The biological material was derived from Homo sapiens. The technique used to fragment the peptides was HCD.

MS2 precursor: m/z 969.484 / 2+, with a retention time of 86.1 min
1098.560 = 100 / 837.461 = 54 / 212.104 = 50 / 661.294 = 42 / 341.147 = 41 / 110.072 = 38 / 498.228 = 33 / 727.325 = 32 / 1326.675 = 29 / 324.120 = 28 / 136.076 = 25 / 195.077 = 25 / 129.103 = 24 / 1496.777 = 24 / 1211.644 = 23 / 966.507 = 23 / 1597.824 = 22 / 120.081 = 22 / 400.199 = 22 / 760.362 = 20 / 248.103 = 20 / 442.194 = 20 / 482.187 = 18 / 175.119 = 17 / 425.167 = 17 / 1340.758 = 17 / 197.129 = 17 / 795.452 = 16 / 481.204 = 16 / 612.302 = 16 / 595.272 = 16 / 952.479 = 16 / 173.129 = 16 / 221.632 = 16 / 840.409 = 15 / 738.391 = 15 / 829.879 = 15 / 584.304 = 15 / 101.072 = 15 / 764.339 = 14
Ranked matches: {"NPETGLDLPQLVYHVEN": 0.99}
Mods: none | Calculated mass: 1936.9531 Da | Cleavages seen: 9 of 16 | Protein match: Inositol polyphosphate 1-phosphatase (INPP1, P49441) | Species: Homo sapiens | Measured neutral mass: 1936.953 Da
Ion assignments: 101.072 -> imm Q, 110.072 -> imm H, 136.076 -> imm Y, 195.077 -> b2-NH3, 212.104 -> b2, 324.120 -> b3-NH3, 341.147 -> b3, 400.199 -> int(VYH), 425.167 -> b4-NH3, 442.194 -> b4, 481.204 -> b5-H2O, 482.187 -> b5-NH3, 498.228 -> y4, 584.304 -> a6, 595.272 -> b6-NH3, 612.302 -> b6, 661.294 -> y5, 727.325 -> b7, 738.391 -> int(PQLVYH), 760.362 -> y6, 840.409 -> b8, 1098.560 -> y9, 1211.644 -> y10, 1326.675 -> y11, 1496.777 -> y13, 1597.824 -> y14